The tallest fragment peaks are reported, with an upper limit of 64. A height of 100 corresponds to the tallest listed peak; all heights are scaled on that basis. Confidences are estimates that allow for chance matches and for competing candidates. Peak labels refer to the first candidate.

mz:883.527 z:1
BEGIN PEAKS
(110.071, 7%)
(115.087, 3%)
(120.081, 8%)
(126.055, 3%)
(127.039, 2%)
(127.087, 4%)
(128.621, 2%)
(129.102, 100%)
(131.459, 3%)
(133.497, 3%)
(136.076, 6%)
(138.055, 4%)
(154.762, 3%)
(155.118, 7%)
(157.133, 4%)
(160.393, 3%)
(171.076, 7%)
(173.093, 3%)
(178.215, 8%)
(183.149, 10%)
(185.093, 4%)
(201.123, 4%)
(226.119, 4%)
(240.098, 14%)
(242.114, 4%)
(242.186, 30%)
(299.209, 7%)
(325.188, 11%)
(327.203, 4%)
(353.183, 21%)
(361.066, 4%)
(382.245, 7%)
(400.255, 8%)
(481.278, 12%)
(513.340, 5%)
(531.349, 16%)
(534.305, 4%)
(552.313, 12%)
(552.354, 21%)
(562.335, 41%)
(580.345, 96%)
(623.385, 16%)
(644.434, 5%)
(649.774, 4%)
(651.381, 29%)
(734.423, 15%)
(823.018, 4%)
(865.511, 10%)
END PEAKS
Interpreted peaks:
531.349	y5
644.434	y6 +I
240.098	b2 +[Gln->pyro-Glu]-QQ
353.183	b3 +I
481.278	b4 +K
580.345	b5 +V
651.381	b6 +A
513.340	y5-H2O
562.335	b5-H2O
734.423	b7-H2O
325.188	a3
552.354	a5
623.385	a6
865.511	prec-H2O
173.093	int(AT)
242.186	int(IK)
299.209	int(KVA)
400.255	int(KVAT)
ID: [Gln->pyro-Glu]-QQIKVATL
P(correct): 0.99
Alternatives: none
Modifications: cyclisation to pyroglutamate on the N-terminus
Molecular formula: C40H70N10O12
Calculated monoisotopic mass: 882.5175 Da
Share of listed intensity explained: 60%
Backbone bonds with an ion: 5 of 7
Protein match: Vigilin (HDLBP, Q00341)
Location: 22-29
Protein's organism: Homo sapiens
Neutral mass: 882.520 Da
Order taken from the database: Q1-Q2, T7-L8

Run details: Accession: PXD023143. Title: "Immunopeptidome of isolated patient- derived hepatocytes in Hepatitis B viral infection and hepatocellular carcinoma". organism=Homo sapiens. Conditions of this sample: extract: HLA-I bound peptides (immunoprecipitation). Protease treatment was omitted before the peptides were measured. Mass spectrometer: Orbitrap Fusion Lumos. Fragmentation method: HCD.